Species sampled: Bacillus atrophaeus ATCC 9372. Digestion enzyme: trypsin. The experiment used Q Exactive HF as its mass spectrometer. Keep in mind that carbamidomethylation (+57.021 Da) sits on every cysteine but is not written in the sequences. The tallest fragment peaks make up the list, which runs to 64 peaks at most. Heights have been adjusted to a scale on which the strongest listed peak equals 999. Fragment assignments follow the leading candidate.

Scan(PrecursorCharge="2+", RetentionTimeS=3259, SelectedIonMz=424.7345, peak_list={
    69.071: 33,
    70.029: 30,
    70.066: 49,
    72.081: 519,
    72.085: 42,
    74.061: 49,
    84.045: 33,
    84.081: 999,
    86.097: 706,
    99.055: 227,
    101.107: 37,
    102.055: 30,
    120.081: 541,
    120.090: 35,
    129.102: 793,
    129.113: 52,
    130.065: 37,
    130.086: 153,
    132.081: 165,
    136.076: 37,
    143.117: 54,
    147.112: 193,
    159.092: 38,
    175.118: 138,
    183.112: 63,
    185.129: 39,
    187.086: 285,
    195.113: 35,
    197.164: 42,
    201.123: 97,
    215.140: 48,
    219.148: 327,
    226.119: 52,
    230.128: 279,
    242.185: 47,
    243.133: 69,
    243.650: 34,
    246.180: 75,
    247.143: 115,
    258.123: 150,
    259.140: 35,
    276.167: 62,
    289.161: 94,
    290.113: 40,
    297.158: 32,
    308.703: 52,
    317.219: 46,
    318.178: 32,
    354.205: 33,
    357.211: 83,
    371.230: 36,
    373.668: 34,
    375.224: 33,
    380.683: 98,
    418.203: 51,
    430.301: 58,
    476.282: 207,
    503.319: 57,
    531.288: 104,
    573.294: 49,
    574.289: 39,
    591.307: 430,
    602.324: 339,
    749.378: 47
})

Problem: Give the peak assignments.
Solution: y1 175.118 | y2 289.161 | y3 418.203 | y4 531.288 | y5 602.324 | b2 247.143 | b3 318.178 | a2 219.148 | imm(V) 72.081 | imm(E-H2O) 84.045 | imm(L/I) 86.097 | imm(E) 102.055 | imm(F) 120.081 | imm(R) 129.113

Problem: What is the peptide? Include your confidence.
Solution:
#1 VFALENR	secure

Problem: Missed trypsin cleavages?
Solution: Count: 0.

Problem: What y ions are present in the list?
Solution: y1, y2, y3, y4 and y5.